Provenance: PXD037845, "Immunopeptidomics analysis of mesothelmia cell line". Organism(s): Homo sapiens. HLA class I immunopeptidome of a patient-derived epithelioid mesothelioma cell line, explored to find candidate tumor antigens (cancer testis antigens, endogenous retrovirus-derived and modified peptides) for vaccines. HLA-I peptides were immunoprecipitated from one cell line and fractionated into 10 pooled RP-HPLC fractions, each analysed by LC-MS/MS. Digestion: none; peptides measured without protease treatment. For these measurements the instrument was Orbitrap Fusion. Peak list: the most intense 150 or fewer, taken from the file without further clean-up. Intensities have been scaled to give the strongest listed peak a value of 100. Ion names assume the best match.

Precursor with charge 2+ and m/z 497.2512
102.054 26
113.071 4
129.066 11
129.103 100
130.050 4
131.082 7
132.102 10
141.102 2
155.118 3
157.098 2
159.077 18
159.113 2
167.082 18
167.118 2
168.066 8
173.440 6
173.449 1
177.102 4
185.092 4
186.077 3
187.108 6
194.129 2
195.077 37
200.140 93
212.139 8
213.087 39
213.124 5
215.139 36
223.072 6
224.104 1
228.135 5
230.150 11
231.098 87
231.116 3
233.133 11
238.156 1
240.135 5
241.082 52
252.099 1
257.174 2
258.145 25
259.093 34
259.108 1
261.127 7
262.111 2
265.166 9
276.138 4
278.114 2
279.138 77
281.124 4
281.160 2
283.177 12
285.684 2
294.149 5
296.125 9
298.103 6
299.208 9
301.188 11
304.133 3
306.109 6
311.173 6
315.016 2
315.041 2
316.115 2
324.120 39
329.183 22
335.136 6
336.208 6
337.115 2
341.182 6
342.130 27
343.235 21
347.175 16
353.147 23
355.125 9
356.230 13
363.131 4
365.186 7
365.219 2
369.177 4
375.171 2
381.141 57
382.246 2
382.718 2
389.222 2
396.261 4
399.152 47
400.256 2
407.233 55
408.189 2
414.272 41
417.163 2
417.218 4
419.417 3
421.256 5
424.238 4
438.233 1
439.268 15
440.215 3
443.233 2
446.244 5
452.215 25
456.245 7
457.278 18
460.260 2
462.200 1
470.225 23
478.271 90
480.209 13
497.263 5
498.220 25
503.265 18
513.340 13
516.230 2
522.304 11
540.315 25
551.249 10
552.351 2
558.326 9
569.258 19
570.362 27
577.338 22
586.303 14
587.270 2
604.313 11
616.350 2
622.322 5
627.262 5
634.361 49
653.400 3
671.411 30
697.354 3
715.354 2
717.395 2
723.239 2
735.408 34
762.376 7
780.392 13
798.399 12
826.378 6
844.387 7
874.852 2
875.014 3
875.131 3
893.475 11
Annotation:
- 132.102: y1 +L
- 279.138: y2 +M[+15.9949]
- 407.233: y3 +K
- 478.271: y4 +A
- 577.338: y5 +V
- 634.361: y6 +G
- 735.408: y7 +T
- 259.093: b2 +EE
- 417.163: b4 +TG
- 516.230: b5 +V
- 587.270: b6 +A
- 215.139: y2-CH4SO
- 261.127: y2-H2O
- 343.235: y3-CH4SO
- 389.222: y3-H2O
- 414.272: y4-CH4SO
- 460.260: y4-H2O
- 513.340: y5-CH4SO
- 570.362: y6-CH4SO
- 671.411: y7-CH4SO
- 717.395: y7-H2O
- 241.082: b2-H2O
- 342.130: b3-H2O
- 399.152: b4-H2O
- 569.258: b6-H2O
- 697.354: b7-H2O
- 798.399: b8-CH4SO
- 844.387: b8-H2O
- 102.054: a1
- 231.098: a2
- 228.135: internal-GVA
- 240.135: internal-TGV-H2O
- 258.145: internal-TGV
- 299.208: internal-VAK
- 329.183: internal-TGVA
- 347.175: internal-AKM[+15.9949]
- 356.230: internal-GVAK
- 446.244: internal-VAKM[+15.9949]
Rank 1: EETGVAKM[+15.9949]L
Reliability: confident
Mods: oxidation on M8
Chemical formula: C41H72N10O16S
Theoretical neutral mass: 992.4848 Da
From protein: Protocadherin Fat 1 (FAT1, Q14517)
Position in protein: 675-683
Measured neutral mass: 992.488 Da